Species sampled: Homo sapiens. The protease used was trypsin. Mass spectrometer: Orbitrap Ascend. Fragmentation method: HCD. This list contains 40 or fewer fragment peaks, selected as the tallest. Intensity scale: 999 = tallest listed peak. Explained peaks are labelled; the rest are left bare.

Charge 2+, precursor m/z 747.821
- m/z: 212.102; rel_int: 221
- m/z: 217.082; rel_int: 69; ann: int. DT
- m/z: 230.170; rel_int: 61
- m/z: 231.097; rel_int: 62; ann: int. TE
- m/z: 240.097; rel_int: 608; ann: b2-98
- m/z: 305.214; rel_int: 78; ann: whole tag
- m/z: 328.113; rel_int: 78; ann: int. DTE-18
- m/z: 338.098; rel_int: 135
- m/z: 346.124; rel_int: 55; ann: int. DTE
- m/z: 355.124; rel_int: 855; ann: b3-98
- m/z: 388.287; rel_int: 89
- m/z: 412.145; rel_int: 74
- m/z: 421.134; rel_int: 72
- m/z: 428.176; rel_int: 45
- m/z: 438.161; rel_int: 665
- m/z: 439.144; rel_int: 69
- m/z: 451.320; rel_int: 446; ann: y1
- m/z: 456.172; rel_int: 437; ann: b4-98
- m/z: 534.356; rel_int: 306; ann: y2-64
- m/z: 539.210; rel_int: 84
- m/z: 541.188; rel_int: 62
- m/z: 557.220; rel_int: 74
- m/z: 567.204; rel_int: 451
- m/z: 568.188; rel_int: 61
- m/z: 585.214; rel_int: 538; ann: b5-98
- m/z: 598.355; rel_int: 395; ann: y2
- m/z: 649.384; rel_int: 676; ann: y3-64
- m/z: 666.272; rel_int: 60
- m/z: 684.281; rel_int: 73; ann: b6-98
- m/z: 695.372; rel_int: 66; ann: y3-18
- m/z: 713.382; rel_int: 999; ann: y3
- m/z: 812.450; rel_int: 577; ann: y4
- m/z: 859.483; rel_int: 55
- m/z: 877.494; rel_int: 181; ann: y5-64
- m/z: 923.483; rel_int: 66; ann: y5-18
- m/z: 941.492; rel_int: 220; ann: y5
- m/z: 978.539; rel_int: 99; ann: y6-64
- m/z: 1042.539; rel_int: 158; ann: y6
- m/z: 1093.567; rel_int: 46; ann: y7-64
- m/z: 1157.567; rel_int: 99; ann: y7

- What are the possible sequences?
  1) (ac)-S(ph)QDTEVDM(ox)K(tmtpro) | 99%

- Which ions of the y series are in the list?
  y1, y2, y3, y4, y5, y6 and y7.